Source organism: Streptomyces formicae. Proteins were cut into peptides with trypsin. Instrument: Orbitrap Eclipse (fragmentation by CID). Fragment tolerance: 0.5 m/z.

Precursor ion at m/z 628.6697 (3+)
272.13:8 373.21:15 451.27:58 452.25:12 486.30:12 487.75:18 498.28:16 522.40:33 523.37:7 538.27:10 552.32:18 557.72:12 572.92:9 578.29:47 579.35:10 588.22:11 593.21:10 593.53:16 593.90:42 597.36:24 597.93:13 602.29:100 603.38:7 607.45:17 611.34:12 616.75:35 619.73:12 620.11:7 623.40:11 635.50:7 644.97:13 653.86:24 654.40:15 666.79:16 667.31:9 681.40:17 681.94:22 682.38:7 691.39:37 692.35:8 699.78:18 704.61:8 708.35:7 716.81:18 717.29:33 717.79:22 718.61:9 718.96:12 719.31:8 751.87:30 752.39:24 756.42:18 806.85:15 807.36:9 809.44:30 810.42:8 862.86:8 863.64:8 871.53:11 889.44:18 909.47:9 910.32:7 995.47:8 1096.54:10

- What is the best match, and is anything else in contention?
  [TMTpro]-TGDLPTWGEHLTPR
Estimated confidence: confident

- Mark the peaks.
  * 272.13 = y2
* 373.21 = y3
* 486.30 = y4
* 498.28 = y8++
* 538.27 = b7++
* 578.29 = b3
* 579.35 = b3 iso1
* 597.36 = y10++
* 623.40 = y5
* 653.86 = y11++
* 691.39 = b4
* 692.35 = b4 iso1
* 699.78 = b10++
* 752.39 = y6
* 756.42 = b11++
* 806.85 = b12++
* 809.44 = y7
* 810.42 = y7 iso1
* 871.53 = b6-H2O
* 889.44 = b6
* 995.47 = y8
* 1096.54 = y9

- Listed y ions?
  y2, y3, y4, y5, y6, y7, y8, y9, y10 and y11.

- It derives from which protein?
  Transcriptional regulator, TetR family (KY5_2351c, A0A291Q6N1), residues 7 to 20.

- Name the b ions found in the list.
  b3, b4, b6, b7, b10, b11 and b12.

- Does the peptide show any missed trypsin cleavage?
  No.